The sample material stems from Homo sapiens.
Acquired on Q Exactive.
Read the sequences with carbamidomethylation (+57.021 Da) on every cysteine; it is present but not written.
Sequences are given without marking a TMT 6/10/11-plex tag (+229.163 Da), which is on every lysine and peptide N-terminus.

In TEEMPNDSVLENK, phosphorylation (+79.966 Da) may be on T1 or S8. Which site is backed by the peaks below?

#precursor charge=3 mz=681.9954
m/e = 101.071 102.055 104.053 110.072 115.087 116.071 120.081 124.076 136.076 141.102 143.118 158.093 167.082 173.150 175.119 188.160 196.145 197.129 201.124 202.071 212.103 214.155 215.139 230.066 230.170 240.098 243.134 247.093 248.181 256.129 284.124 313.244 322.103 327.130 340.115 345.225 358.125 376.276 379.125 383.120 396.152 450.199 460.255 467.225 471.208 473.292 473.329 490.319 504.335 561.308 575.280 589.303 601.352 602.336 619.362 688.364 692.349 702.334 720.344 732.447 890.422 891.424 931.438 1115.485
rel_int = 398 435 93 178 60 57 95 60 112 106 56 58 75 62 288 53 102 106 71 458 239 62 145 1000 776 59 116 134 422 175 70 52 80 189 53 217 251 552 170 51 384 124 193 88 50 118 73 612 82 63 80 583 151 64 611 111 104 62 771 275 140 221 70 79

S8 accounts for b3+ at 589.303, b4+ at 720.344 and b6+ at 931.438, which T1 cannot do. S8 is the site: TEEMPNDS(ph)VLENK.

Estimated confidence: confident
Peak assignments: 102.055: imm E, 104.053: imm M, 230.170: intact tag, 327.130: int PND, 376.276: y1+, 473.292: y2-NH3+, 490.319: y2+, 561.308: a3+, 589.303: b3+, 601.352: y3-H2O+, 602.336: y3-NH3+, 619.362: y3+, 692.349: a4+, 702.334: b4-H2O+, 720.344: b4+, 732.447: y4+, 931.438: b6+, 1115.485: b8-H3PO4+